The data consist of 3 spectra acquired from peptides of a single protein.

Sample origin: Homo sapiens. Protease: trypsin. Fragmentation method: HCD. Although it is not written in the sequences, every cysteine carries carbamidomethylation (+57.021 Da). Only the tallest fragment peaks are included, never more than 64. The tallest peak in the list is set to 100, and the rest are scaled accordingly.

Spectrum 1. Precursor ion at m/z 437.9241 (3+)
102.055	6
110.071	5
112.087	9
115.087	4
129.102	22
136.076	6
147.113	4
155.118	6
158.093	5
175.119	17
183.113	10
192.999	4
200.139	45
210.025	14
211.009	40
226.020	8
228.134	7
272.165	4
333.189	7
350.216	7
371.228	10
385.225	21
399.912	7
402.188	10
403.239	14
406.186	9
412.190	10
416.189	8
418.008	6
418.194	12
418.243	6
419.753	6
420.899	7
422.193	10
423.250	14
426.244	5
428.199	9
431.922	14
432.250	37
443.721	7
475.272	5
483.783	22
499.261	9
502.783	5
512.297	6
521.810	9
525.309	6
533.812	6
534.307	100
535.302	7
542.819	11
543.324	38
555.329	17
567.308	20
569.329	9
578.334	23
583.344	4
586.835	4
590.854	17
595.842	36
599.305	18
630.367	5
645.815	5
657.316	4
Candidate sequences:
1. NLTQRRPLSAR | almost certain, 99%
Explained peaks: 112.087 = imm(R-NH3), 158.093 = y(1)-NH3, 175.119 = y(1), 200.139 = a(2), 228.134 = b(2), 272.165 = y(5)++, 333.189 = y(3), 350.216 = y(6)++, 385.225 = b(6)++, 399.912 = y(10)+++, 419.753 = y(7)-NH3++, 431.922 = p-H2O+++, 432.250 = p-NH3+++, 483.783 = y(8)-NH3++, 525.309 = y(5)-H2O, 533.812 = b(9)++, 534.307 = y(9)-NH3++, 542.819 = y(9)++, 543.324 = y(5), 569.329 = b(10)++, 590.854 = y(10)-NH3++

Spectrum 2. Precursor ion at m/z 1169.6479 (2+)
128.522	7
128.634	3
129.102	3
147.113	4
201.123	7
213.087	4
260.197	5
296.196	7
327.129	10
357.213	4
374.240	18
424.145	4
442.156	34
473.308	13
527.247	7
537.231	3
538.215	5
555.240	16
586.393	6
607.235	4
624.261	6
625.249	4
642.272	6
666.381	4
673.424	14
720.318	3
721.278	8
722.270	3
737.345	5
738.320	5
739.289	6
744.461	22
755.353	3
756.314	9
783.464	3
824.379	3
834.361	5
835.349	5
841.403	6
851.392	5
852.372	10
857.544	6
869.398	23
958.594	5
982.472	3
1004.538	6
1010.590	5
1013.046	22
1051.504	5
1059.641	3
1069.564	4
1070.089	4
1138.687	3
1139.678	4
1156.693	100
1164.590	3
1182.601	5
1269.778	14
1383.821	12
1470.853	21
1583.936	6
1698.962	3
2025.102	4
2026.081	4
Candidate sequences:
1. LSIPDNDLSNLPTTIASLVNLK | almost certain, 99%
Explained peaks: 129.102 = y(1)-H2O, 147.113 = y(1), 201.123 = b(2), 213.087 = int(PD), 260.197 = y(2), 296.196 = b(3)-H2O, 327.129 = int(PDN), 357.213 = y(3)-NH3, 374.240 = y(3), 442.156 = int(PDND), 473.308 = y(4), 555.240 = int(PDNDL), 586.393 = y(5), 642.272 = int(PDNDLS), 673.424 = y(6), 737.345 = b(7)-H2O, 744.461 = y(7), 755.353 = b(7), 783.464 = y(15)-H2O++, 857.544 = y(8), 958.594 = y(9), 1004.538 = y(19)-NH3++, 1013.046 = y(19)++, 1051.504 = b(10)-H2O, 1059.641 = y(10), 1138.687 = y(11)-H2O, 1156.693 = y(11), 1164.590 = b(11)-H2O, 1182.601 = b(11), 1269.778 = y(12), 1383.821 = y(13), 1470.853 = y(14), 1583.936 = y(15), 1698.962 = y(16), 2025.102 = y(19)

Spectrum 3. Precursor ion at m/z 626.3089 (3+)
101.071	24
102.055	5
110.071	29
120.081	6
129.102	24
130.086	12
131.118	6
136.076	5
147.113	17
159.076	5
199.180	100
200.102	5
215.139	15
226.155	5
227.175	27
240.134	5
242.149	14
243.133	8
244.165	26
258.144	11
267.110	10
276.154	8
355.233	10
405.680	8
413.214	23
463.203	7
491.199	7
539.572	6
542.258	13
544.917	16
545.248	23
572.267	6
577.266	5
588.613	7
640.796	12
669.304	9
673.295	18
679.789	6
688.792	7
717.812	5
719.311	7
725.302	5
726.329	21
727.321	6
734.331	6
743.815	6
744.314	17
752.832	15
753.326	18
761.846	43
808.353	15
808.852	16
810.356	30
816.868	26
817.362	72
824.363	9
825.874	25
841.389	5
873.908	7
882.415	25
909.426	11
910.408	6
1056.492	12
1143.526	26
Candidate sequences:
1. ILQANGHSFVHMEHEK | almost certain, 99%
Explained peaks: 101.071 = imm(Q), 102.055 = imm(E), 110.071 = imm(H), 120.081 = imm(F), 129.102 = y(1)-H2O, 130.086 = y(1)-NH3, 147.113 = y(1), 199.180 = a(2), 200.102 = int(QA), 227.175 = b(2), 242.149 = int(LQ), 258.144 = y(2)-H2O, 267.110 = int(EH), 276.154 = y(2), 355.233 = b(3), 405.680 = y(6)++, 413.214 = y(3), 542.258 = y(4), 572.267 = y(9)++, 588.613 = y(15)+++, 640.796 = y(10)++, 669.304 = y(11)++, 673.295 = y(5), 717.812 = y(12)-NH3++, 726.329 = y(12)++, 752.832 = y(13)-H2O++, 753.326 = y(13)-NH3++, 761.846 = y(13)++, 810.356 = y(6), 816.868 = y(14)-H2O++, 817.362 = y(14)-NH3++, 825.874 = y(14)++, 873.908 = y(15)-NH3++, 882.415 = y(15)++, 909.426 = y(7), 1056.492 = y(8), 1143.526 = y(9)

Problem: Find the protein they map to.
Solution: Leucine-rich repeat-containing protein 7 (LRRC7, Q96NW7).